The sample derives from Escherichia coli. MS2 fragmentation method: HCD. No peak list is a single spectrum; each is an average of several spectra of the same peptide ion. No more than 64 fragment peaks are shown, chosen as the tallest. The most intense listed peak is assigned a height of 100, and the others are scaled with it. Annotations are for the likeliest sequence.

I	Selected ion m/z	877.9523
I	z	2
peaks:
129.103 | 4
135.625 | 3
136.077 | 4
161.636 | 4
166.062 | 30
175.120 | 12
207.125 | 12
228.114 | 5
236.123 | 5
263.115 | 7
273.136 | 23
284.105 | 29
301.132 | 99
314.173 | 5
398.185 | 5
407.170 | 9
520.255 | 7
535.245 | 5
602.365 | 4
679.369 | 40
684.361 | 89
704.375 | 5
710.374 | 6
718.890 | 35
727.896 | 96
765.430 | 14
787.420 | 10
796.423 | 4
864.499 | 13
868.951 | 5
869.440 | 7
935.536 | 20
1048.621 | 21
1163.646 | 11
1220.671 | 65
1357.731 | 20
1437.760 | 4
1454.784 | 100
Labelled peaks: 175.120 [y1 +R], 602.365 [y5], 765.430 [y6 +Y], 864.499 [y7 +V], 935.536 [y8 +A], 1048.621 [y9 +L], 1163.646 [y10 +D], 1220.671 [y11 +G], 1357.731 [y12 +H], 679.369 [y12++], 1454.784 [y13 +P], 727.896 [y13++], 796.423 [y14++ +H], 301.132 [b2 +YH], 398.185 [b3 +P], 535.245 [b4 +H], 1437.760 [y13-NH3], 718.890 [y13-H2O++], 787.420 [y14-H2O++], 273.136 [a2], 868.951 [prec-H2O++], 869.440 [prec-NH3++], 407.170 [PHGD internal], 520.255 [PHGDL internal], 136.077 [imm. Y]
Sequence: YHPHGDLAVYNTIVR (99%)
Mods: none | Order not fixed by the main ion series: N11-V14